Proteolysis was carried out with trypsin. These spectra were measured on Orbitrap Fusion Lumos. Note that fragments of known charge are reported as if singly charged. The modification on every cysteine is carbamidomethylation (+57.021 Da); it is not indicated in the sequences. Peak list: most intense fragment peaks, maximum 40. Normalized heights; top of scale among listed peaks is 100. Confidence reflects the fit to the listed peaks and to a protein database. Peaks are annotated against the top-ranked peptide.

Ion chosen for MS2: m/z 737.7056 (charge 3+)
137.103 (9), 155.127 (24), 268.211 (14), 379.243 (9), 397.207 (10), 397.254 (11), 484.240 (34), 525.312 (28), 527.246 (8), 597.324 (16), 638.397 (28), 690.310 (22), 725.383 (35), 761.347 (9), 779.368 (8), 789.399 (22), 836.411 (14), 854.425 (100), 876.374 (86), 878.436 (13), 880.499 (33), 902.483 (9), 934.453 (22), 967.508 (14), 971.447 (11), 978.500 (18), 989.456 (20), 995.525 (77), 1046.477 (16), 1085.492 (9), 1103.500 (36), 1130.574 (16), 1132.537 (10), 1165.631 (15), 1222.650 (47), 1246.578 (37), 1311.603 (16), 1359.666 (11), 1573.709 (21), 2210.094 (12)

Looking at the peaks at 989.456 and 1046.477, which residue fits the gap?
The match is glycine (G): gap 57.021, residue mass 57.021.

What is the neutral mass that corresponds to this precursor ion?
Applying (m/z − 1.00728) × 3 yields 2210.095 Da.

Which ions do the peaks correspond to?
y1 +K[+8.0142]	155.13
y2 +I	268.21
y3 +E	397.25
y4 +Q	525.31
y5 +I	638.40
y7 +NQ	880.50
y8 +D	995.53
y10 +GL	1165.63
y11 +G	1222.65
b5	527.25
b6 +Y	690.31
b7 +A	761.35
b8 +D	876.37
b9 +I	989.46
b10 +G	1046.48
b11 +G	1103.50
b15	1573.71
y3-H2O	379.24
y8-NH3	978.50
b9-H2O	971.45
b11-H2O	1085.49

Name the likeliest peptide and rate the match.
APQETYADIGGLDNQIQEIK[+8.0142] (confidence 0.99)

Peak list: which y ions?
y1, y2, y3, y4, y5, y7, y8, y10 and y11.

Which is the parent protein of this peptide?
26S proteasome regulatory subunit 4 (PSMC1, P62191), residues 179 to 198.

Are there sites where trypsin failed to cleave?
Zero missed sites.

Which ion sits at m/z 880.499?
What appears at m/z 880.499 is y7, namely the last 7 residues (NQIQEIK), charge 1+.